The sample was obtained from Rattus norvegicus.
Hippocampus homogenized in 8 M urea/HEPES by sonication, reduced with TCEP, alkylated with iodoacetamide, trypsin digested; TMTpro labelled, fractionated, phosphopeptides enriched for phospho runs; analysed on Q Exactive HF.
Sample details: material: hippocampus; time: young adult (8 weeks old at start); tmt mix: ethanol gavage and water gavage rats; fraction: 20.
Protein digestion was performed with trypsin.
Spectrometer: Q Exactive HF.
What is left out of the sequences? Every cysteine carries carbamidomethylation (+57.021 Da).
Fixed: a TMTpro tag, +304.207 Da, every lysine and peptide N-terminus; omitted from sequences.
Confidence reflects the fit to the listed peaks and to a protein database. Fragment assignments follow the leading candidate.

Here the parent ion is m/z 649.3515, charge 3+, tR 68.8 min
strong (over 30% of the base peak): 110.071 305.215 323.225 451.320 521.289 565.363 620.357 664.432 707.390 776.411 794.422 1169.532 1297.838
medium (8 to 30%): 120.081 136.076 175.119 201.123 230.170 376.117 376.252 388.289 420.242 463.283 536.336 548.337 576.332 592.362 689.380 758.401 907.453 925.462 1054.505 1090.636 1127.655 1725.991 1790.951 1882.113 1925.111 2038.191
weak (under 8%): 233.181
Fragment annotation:
  451.320 y1
  565.363 y2
  664.432 y3
  420.242 b1
  521.289 b2
  620.357 b3
  707.390 b4
  794.422 b5
  925.462 b6
  1054.505 b7
  1169.532 b8
  548.337 y2-NH3
  689.380 b4-H2O
  776.411 b5-H2O
  907.453 b6-H2O
  592.362 a3
  201.123 int. TV
  376.117 int. MED
  305.215 tag ion
Likeliest peptide: DTVSSMEDIVNK (confidence 0.99)
Theoretical neutral mass: 1945.0323 Da
Backbone bonds with an ion: 11 of 11
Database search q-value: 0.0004
Taxon: Rattus norvegicus
Observed mass: 1945.033 Da
Residues the ladder does not order: none